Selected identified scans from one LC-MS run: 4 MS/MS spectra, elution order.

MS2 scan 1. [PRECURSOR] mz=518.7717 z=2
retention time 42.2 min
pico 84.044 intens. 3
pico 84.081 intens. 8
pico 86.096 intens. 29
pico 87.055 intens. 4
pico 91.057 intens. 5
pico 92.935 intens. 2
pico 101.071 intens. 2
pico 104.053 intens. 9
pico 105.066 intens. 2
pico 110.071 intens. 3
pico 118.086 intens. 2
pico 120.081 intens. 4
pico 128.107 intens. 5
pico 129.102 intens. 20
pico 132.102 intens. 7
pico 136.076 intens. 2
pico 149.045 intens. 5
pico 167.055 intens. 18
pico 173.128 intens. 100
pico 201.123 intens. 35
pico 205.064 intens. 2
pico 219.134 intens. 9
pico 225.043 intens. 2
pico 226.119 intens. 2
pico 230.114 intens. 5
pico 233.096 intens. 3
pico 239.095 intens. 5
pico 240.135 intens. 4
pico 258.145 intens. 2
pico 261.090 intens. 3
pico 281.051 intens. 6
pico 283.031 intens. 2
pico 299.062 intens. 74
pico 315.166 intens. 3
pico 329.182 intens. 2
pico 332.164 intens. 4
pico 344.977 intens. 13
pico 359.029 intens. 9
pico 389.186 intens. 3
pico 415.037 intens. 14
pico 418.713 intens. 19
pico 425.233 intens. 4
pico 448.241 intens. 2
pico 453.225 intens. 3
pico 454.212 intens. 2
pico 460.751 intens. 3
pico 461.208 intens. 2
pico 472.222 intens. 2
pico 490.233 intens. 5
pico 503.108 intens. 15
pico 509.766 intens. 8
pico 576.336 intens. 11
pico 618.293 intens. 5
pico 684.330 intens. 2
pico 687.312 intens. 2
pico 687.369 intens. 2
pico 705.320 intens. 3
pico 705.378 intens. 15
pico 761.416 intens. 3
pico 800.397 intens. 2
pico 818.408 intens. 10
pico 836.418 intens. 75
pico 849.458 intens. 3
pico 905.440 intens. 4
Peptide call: SIMEKTQSL
Reliability: 99%
Share of listed intensity explained: 61%
Cleavages seen: 6 of 8
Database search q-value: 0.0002
From protein: Collagen alpha-1(XIV) chain (COL14A1, Q05707)
Residues: 1000-1008
Ion assignments:
pico 84.044 intens. 3 (imm. E-H2O)
pico 84.081 intens. 8 (imm. K-NH3)
pico 86.096 intens. 29 (imm. L/I)
pico 87.055 intens. 4 (n/a)
pico 91.057 intens. 5 (n/a)
pico 92.935 intens. 2 (n/a)
pico 101.071 intens. 2 (imm. Q)
pico 104.053 intens. 9 (imm. M)
pico 105.066 intens. 2 (n/a)
pico 110.071 intens. 3 (n/a)
pico 118.086 intens. 2 (n/a)
pico 120.081 intens. 4 (n/a)
pico 128.107 intens. 5 (n/a)
pico 129.102 intens. 20 (n/a)
pico 132.102 intens. 7 (y1)
pico 136.076 intens. 2 (n/a)
pico 149.045 intens. 5 (n/a)
pico 167.055 intens. 18 (n/a)
pico 173.128 intens. 100 (a2)
pico 201.123 intens. 35 (b2)
pico 205.064 intens. 2 (n/a)
pico 219.134 intens. 9 (y2)
pico 225.043 intens. 2 (n/a)
pico 226.119 intens. 2 (n/a)
pico 230.114 intens. 5 (internal TQ)
pico 233.096 intens. 3 (internal ME-CO)
pico 239.095 intens. 5 (n/a)
pico 240.135 intens. 4 (internal EK-H2O)
pico 258.145 intens. 2 (internal EK)
pico 261.090 intens. 3 (internal ME)
pico 281.051 intens. 6 (n/a)
pico 283.031 intens. 2 (n/a)
pico 299.062 intens. 74 (n/a)
pico 315.166 intens. 3 (n/a)
pico 329.182 intens. 2 (y3-H2O)
pico 332.164 intens. 4 (b3)
pico 344.977 intens. 13 (n/a)
pico 359.029 intens. 9 (n/a)
pico 389.186 intens. 3 (internal MEK)
pico 415.037 intens. 14 (n/a)
pico 418.713 intens. 19 (y7++)
pico 425.233 intens. 4 (n/a)
pico 448.241 intens. 2 (y4)
pico 453.225 intens. 3 (b8++)
pico 454.212 intens. 2 (n/a)
pico 460.751 intens. 3 (n/a)
pico 461.208 intens. 2 (b4)
pico 472.222 intens. 2 (n/a)
pico 490.233 intens. 5 (internal MEKT)
pico 503.108 intens. 15 (n/a)
pico 509.766 intens. 8 (prec-H2O++)
pico 576.336 intens. 11 (y5)
pico 618.293 intens. 5 (n/a)
pico 684.330 intens. 2 (n/a)
pico 687.312 intens. 2 (n/a)
pico 687.369 intens. 2 (y6-H2O)
pico 705.320 intens. 3 (n/a)
pico 705.378 intens. 15 (y6)
pico 761.416 intens. 3 (n/a)
pico 800.397 intens. 2 (b7-H2O)
pico 818.408 intens. 10 (b7)
pico 836.418 intens. 75 (y7)
pico 849.458 intens. 3 (n/a)
pico 905.440 intens. 4 (b8)

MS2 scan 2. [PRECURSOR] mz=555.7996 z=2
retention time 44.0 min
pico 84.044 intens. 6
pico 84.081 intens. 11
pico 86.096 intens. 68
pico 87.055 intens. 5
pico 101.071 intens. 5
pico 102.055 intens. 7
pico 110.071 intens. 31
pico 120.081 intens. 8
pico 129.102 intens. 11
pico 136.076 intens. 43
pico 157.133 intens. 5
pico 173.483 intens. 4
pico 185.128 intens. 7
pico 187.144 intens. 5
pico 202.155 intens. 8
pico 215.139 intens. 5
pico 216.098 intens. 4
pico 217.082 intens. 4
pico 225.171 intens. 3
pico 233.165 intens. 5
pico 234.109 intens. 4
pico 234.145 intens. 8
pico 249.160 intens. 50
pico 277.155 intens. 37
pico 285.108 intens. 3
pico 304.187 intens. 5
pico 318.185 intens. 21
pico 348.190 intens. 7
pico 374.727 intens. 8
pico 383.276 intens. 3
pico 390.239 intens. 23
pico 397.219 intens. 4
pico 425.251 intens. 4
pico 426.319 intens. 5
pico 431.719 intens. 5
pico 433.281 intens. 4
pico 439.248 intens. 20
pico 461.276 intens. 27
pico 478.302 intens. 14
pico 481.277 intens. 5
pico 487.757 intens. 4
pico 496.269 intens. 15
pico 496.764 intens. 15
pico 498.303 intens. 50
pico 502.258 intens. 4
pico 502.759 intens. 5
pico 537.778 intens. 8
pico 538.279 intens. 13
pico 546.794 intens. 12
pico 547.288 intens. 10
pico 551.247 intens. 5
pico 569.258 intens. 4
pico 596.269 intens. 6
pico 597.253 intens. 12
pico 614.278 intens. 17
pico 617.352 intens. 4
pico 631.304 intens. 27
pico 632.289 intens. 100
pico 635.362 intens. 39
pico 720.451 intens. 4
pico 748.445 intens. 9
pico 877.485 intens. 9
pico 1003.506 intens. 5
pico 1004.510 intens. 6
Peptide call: RLIDHLENT
Reliability: 99%
Share of listed intensity explained: 39%
Cleavages seen: 6 of 8
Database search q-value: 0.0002
From protein: Probable ATP-dependent RNA helicase DDX47 (DDX47, Q9H0S4)
Residues: 152-160
Ion assignments:
pico 84.044 intens. 6 (imm. E-H2O)
pico 84.081 intens. 11 (n/a)
pico 86.096 intens. 68 (imm. L/I)
pico 87.055 intens. 5 (imm. N)
pico 101.071 intens. 5 (n/a)
pico 102.055 intens. 7 (y1-H2O)
pico 110.071 intens. 31 (imm. H)
pico 120.081 intens. 8 (n/a)
pico 129.102 intens. 11 (n/a)
pico 136.076 intens. 43 (n/a)
pico 157.133 intens. 5 (n/a)
pico 173.483 intens. 4 (n/a)
pico 185.128 intens. 7 (n/a)
pico 187.144 intens. 5 (n/a)
pico 202.155 intens. 8 (n/a)
pico 215.139 intens. 5 (n/a)
pico 216.098 intens. 4 (y2-H2O)
pico 217.082 intens. 4 (y2-NH3)
pico 225.171 intens. 3 (n/a)
pico 233.165 intens. 5 (n/a)
pico 234.109 intens. 4 (y2)
pico 234.145 intens. 8 (n/a)
pico 249.160 intens. 50 (n/a)
pico 277.155 intens. 37 (n/a)
pico 285.108 intens. 3 (n/a)
pico 304.187 intens. 5 (n/a)
pico 318.185 intens. 21 (b5++)
pico 348.190 intens. 7 (n/a)
pico 374.727 intens. 8 (b6++)
pico 383.276 intens. 3 (b3)
pico 390.239 intens. 23 (n/a)
pico 397.219 intens. 4 (n/a)
pico 425.251 intens. 4 (n/a)
pico 426.319 intens. 5 (n/a)
pico 431.719 intens. 5 (n/a)
pico 433.281 intens. 4 (n/a)
pico 439.248 intens. 20 (b7++)
pico 461.276 intens. 27 (n/a)
pico 478.302 intens. 14 (n/a)
pico 481.277 intens. 5 (b4-NH3)
pico 487.757 intens. 4 (b8-NH3++)
pico 496.269 intens. 15 (b8++)
pico 496.764 intens. 15 (n/a)
pico 498.303 intens. 50 (b4)
pico 502.258 intens. 4 (n/a)
pico 502.759 intens. 5 (n/a)
pico 537.778 intens. 8 (n/a)
pico 538.279 intens. 13 (n/a)
pico 546.794 intens. 12 (prec-H2O++)
pico 547.288 intens. 10 (prec-NH3++)
pico 551.247 intens. 5 (n/a)
pico 569.258 intens. 4 (n/a)
pico 596.269 intens. 6 (y5-NH3)
pico 597.253 intens. 12 (n/a)
pico 614.278 intens. 17 (n/a)
pico 617.352 intens. 4 (b5-H2O)
pico 631.304 intens. 27 (n/a)
pico 632.289 intens. 100 (n/a)
pico 635.362 intens. 39 (b5)
pico 720.451 intens. 4 (a6)
pico 748.445 intens. 9 (b6)
pico 877.485 intens. 9 (b7)
pico 1003.506 intens. 5 (n/a)
pico 1004.510 intens. 6 (n/a)

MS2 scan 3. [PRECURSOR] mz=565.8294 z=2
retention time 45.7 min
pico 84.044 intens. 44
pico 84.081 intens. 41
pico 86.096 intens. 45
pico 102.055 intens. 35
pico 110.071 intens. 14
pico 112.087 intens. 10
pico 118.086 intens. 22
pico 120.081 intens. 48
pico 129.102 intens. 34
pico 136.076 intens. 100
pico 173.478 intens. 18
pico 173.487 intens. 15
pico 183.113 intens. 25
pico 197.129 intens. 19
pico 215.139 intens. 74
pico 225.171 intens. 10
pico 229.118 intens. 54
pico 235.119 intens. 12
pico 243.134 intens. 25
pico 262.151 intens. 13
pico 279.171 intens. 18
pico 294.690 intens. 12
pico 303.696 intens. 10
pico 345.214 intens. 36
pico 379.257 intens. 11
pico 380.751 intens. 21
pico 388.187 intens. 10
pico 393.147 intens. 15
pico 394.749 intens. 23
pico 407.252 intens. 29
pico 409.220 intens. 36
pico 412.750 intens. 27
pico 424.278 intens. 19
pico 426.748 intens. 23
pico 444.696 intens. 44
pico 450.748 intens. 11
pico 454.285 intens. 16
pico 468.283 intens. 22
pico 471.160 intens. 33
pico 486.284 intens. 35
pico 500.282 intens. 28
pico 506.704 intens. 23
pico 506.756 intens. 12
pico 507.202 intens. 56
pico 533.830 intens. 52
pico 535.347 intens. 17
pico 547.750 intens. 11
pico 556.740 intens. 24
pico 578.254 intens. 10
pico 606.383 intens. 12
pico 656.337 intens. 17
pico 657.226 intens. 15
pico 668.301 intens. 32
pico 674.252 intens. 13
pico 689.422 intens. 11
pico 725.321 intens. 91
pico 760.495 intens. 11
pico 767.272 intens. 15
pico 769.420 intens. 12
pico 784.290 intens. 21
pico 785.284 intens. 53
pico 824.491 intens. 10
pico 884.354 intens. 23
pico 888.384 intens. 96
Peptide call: RLHKAM[Oxidation]VFL
Reliability: 99%
Share of listed intensity explained: 22%
Cleavages seen: 5 of 8
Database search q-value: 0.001
From protein: Fatty acyl-CoA reductase 1 (FAR1, Q8WVX9)
Residues: 383-391
Ion assignments:
pico 84.044 intens. 44 (n/a)
pico 84.081 intens. 41 (imm. K-NH3)
pico 86.096 intens. 45 (imm. L/I)
pico 102.055 intens. 35 (n/a)
pico 110.071 intens. 14 (imm. H)
pico 112.087 intens. 10 (imm. R-NH3)
pico 118.086 intens. 22 (n/a)
pico 120.081 intens. 48 (imm. F)
pico 129.102 intens. 34 (n/a)
pico 136.076 intens. 100 (n/a)
pico 173.478 intens. 18 (n/a)
pico 173.487 intens. 15 (n/a)
pico 183.113 intens. 25 (n/a)
pico 197.129 intens. 19 (n/a)
pico 215.139 intens. 74 (n/a)
pico 225.171 intens. 10 (n/a)
pico 229.118 intens. 54 (n/a)
pico 235.119 intens. 12 (n/a)
pico 243.134 intens. 25 (n/a)
pico 262.151 intens. 13 (n/a)
pico 279.171 intens. 18 (y2)
pico 294.690 intens. 12 (b5-H2O++)
pico 303.696 intens. 10 (b5++)
pico 345.214 intens. 36 (n/a)
pico 379.257 intens. 11 (a3)
pico 380.751 intens. 21 (n/a)
pico 388.187 intens. 10 (n/a)
pico 393.147 intens. 15 (n/a)
pico 394.749 intens. 23 (n/a)
pico 407.252 intens. 29 (b3)
pico 409.220 intens. 36 (n/a)
pico 412.750 intens. 27 (n/a)
pico 424.278 intens. 19 (n/a)
pico 426.748 intens. 23 (b7++)
pico 444.696 intens. 44 (n/a)
pico 450.748 intens. 11 (n/a)
pico 454.285 intens. 16 (n/a)
pico 468.283 intens. 22 (n/a)
pico 471.160 intens. 33 (n/a)
pico 486.284 intens. 35 (n/a)
pico 500.282 intens. 28 (b8++)
pico 506.704 intens. 23 (n/a)
pico 506.756 intens. 12 (n/a)
pico 507.202 intens. 56 (n/a)
pico 533.830 intens. 52 (prec-CH4SO++)
pico 535.347 intens. 17 (b4)
pico 547.750 intens. 11 (n/a)
pico 556.740 intens. 24 (n/a)
pico 578.254 intens. 10 (n/a)
pico 606.383 intens. 12 (b5)
pico 656.337 intens. 17 (n/a)
pico 657.226 intens. 15 (n/a)
pico 668.301 intens. 32 (n/a)
pico 674.252 intens. 13 (n/a)
pico 689.422 intens. 11 (b6-CH4SO)
pico 725.321 intens. 91 (n/a)
pico 760.495 intens. 11 (n/a)
pico 767.272 intens. 15 (n/a)
pico 769.420 intens. 12 (n/a)
pico 784.290 intens. 21 (n/a)
pico 785.284 intens. 53 (n/a)
pico 824.491 intens. 10 (n/a)
pico 884.354 intens. 23 (n/a)
pico 888.384 intens. 96 (n/a)
Probably mixed in: EIYGGSDSRF (2+), giving b2 = 243.134; y3 = 409.220; y6 = 668.301; y7 = 725.321; y8 = 888.384

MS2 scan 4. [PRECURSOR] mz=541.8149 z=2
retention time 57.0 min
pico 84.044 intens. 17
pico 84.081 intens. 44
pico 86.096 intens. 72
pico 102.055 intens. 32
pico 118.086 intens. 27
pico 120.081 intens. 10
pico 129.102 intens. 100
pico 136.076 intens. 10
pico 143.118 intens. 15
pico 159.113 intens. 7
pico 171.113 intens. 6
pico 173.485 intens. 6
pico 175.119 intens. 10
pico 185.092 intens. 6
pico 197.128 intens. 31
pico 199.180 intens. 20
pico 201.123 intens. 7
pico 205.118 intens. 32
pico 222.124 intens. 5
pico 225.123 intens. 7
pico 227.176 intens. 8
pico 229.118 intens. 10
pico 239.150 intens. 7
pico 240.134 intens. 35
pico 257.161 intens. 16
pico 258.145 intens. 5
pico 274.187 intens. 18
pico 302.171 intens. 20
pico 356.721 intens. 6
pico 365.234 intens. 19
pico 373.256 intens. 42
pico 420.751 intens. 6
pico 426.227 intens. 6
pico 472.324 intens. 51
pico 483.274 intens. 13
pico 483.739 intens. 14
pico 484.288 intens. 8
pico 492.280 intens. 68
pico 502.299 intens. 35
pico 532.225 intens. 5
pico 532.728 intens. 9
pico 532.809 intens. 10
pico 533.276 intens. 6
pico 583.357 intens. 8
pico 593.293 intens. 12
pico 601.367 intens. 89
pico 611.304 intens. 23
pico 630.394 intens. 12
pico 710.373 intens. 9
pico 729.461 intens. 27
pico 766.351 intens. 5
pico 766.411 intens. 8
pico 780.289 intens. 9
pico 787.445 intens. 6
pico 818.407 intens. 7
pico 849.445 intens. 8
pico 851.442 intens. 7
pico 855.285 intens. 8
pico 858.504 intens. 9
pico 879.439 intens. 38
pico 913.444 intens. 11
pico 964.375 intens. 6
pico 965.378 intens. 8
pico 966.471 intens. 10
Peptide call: [Gln->pyro-Glu]-QLEKEVVRV
Reliability: 99%
Share of listed intensity explained: 54%
Cleavages seen: 7 of 8
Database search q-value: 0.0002
Ion assignments:
pico 84.044 intens. 17 (a1)
pico 84.081 intens. 44 (imm. K-NH3)
pico 86.096 intens. 72 (imm. L/I)
pico 102.055 intens. 32 (imm. E)
pico 118.086 intens. 27 (y1)
pico 120.081 intens. 10 (n/a)
pico 129.102 intens. 100 (n/a)
pico 136.076 intens. 10 (n/a)
pico 143.118 intens. 15 (n/a)
pico 159.113 intens. 7 (n/a)
pico 171.113 intens. 6 (n/a)
pico 173.485 intens. 6 (n/a)
pico 175.119 intens. 10 (n/a)
pico 185.092 intens. 6 (n/a)
pico 197.128 intens. 31 (a2)
pico 199.180 intens. 20 (n/a)
pico 201.123 intens. 7 (internal EV-CO)
pico 205.118 intens. 32 (n/a)
pico 222.124 intens. 5 (n/a)
pico 225.123 intens. 7 (b2)
pico 227.176 intens. 8 (n/a)
pico 229.118 intens. 10 (internal EV)
pico 239.150 intens. 7 (n/a)
pico 240.134 intens. 35 (internal EK-H2O)
pico 257.161 intens. 16 (y2-NH3)
pico 258.145 intens. 5 (internal EK)
pico 274.187 intens. 18 (y2)
pico 302.171 intens. 20 (n/a)
pico 356.721 intens. 6 (y6-NH3++)
pico 365.234 intens. 19 (y6++)
pico 373.256 intens. 42 (y3)
pico 420.751 intens. 6 (y7-H2O++)
pico 426.227 intens. 6 (n/a)
pico 472.324 intens. 51 (y4)
pico 483.274 intens. 13 (b8++)
pico 483.739 intens. 14 (n/a)
pico 484.288 intens. 8 (internal EVVR)
pico 492.280 intens. 68 (n/a)
pico 502.299 intens. 35 (n/a)
pico 532.225 intens. 5 (n/a)
pico 532.728 intens. 9 (n/a)
pico 532.809 intens. 10 (prec-H2O++)
pico 533.276 intens. 6 (n/a)
pico 583.357 intens. 8 (y5-H2O)
pico 593.293 intens. 12 (b5-H2O)
pico 601.367 intens. 89 (y5)
pico 611.304 intens. 23 (b5)
pico 630.394 intens. 12 (n/a)
pico 710.373 intens. 9 (b6)
pico 729.461 intens. 27 (y6)
pico 766.351 intens. 5 (n/a)
pico 766.411 intens. 8 (n/a)
pico 780.289 intens. 9 (n/a)
pico 787.445 intens. 6 (n/a)
pico 818.407 intens. 7 (n/a)
pico 849.445 intens. 8 (n/a)
pico 851.442 intens. 7 (n/a)
pico 855.285 intens. 8 (n/a)
pico 858.504 intens. 9 (y7)
pico 879.439 intens. 38 (n/a)
pico 913.444 intens. 11 (n/a)
pico 964.375 intens. 6 (n/a)
pico 965.378 intens. 8 (n/a)
pico 966.471 intens. 10 (n/a)
Probably mixed in: GLM[Oxidation]ERYLSV (2+), giving b2 = 171.113; y2 = 205.118; b6 = 766.351; y6 = 766.411; b7 = 879.439; y7 = 913.444; b8 = 966.471

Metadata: The sample was prepared from Homo sapiens. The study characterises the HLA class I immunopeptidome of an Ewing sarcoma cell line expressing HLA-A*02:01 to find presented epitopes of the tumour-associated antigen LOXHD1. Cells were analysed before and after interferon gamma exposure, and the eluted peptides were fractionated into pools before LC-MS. Experimental condition: run type: fraction series; strain: SK-N-MC expressing HLA-A*02:01; material: cells; health: Ewing sarcoma; treatment: interferon gamma; dose: 100 IU/mL; time: 24 h; extract: HLA class I peptides (bb7.2 immunoprecipitation); fraction: 5. The samples were not digested with a protease. Which instrument and fragmentation? Orbitrap Fusion and HCD.